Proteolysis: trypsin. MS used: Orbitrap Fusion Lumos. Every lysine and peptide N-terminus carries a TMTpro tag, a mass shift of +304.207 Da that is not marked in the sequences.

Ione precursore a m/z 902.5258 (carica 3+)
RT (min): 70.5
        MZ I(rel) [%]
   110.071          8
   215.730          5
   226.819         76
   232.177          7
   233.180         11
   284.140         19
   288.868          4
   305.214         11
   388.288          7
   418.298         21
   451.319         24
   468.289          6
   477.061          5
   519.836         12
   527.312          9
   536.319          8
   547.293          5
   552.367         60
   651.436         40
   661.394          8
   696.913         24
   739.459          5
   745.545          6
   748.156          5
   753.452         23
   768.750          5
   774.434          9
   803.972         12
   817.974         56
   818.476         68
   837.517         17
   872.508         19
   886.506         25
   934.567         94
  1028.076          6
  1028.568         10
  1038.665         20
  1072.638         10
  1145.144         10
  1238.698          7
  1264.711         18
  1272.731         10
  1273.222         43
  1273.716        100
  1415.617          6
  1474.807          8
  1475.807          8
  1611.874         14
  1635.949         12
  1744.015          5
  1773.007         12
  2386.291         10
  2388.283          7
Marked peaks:
934.567  y5
818.476  b10^2+i
552.367  y2
817.974  b10^2
651.436  y3
886.506  b11^2
451.319  y1
696.913  b8^2
753.452  b9^2
418.298  b1
1038.665  b4
284.140  int PW
837.517  y4
519.836  b4^2
305.214  whole tag
527.312  y6-H2O^2
661.394  b7^2
536.319  y6^2
110.071  Imm-H
1028.076  b13^2
Call: LGMKPGEAIEHPWVTK
How sure: very strong, 99%
Chemical formula: C106[13C]21H204N24[15N]6O31S; Precursor error: -0.0 ppm; Matched intensity: 54%; Bonds covered: 11 of 15; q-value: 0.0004; Measured neutral mass: 2704.556 Da